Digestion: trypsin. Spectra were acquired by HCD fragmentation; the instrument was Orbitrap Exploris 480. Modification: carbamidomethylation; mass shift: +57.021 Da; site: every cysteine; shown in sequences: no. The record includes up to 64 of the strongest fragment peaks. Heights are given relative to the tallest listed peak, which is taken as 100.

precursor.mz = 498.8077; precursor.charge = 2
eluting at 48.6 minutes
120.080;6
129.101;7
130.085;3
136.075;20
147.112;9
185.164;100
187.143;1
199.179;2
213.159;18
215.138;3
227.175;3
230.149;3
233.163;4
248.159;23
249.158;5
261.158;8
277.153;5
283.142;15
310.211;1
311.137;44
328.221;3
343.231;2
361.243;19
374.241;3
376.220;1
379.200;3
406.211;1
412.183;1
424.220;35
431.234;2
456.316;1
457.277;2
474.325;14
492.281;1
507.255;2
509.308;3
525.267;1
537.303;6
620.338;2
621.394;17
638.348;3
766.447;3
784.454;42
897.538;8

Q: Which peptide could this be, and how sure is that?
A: VIYFLLTK [99%]

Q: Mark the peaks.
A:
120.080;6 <imm(F)>
129.101;7 <y1-H2O>
130.085;3 <y1-NH3>
136.075;20 <imm(Y)>
147.112;9 <y1>
185.164;100 <a2>
187.143;1 <int. LT-CO>
199.179;2 <int. LL-CO>
213.159;18 <b2>
215.138;3 <int. LT>
227.175;3 <int. LL>
230.149;3 <y2-H2O>
233.163;4 <int. FL-CO>
248.159;23 <y2>
249.158;5 <int. IY-CO>
261.158;8 <int. FL>
277.153;5 <int. IY>
283.142;15 <int. YF-CO>
310.211;1 <int. LLT-H2O>
311.137;44 <int. YF>
328.221;3 <int. LLT>
343.231;2 <y3-H2O>
361.243;19 <y3>
374.241;3 <int. FLL>
376.220;1 <b3>
379.200;3 <?>
406.211;1 <?>
412.183;1 <?>
424.220;35 <int. IYF>
431.234;2 <?>
456.316;1 <y4-H2O>
457.277;2 <?>
474.325;14 <y4>
492.281;1 <?>
507.255;2 <?>
509.308;3 <?>
525.267;1 <?>
537.303;6 <int. IYFL>
620.338;2 <?>
621.394;17 <y5>
638.348;3 <?>
766.447;3 <y6-H2O>
784.454;42 <y6>
897.538;8 <y7>

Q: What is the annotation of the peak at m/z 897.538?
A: Identity of m/z 897.538: y7 - the last 7 residues (IYFLLTK), charge 1+.